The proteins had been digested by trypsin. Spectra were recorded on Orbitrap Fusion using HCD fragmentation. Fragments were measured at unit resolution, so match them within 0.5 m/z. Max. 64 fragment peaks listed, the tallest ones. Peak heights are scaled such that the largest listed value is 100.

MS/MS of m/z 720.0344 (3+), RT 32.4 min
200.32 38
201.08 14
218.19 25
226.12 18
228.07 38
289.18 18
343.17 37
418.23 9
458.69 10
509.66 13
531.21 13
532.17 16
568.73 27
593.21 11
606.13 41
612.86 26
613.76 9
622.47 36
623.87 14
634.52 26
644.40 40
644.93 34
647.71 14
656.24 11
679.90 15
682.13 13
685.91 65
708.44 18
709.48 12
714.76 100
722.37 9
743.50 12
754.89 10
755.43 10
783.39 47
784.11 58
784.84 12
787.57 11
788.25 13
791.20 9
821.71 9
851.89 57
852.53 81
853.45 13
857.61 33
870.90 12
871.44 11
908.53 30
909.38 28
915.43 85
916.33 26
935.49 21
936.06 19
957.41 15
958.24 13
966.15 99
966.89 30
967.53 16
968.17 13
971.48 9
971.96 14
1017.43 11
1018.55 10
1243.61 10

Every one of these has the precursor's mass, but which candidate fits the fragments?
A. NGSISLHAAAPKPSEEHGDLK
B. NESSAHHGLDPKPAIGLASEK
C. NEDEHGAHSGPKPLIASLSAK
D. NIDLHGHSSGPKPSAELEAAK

Best fit: D

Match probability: 99%
Assignments: 218.19 y2 | 289.18 y3 | 418.23 y4 | 531.21 y5 | 915.43 y9 | 754.89 y15++ | 783.39 y16++ | 851.89 y17++ | 908.53 y18++ | 606.13 y18+++ | 966.15 y19++ | 644.40 y19+++ | 682.13 y20+++ | 228.07 b2 | 343.17 b3 | 593.21 b5 | 787.57 b7 | 509.66 b10++ | 1243.61 b12 | 622.47 b12++ | 870.90 b17++ | 935.49 b18++ | 200.32 a2 or y2-H2O | 916.33 y9 13C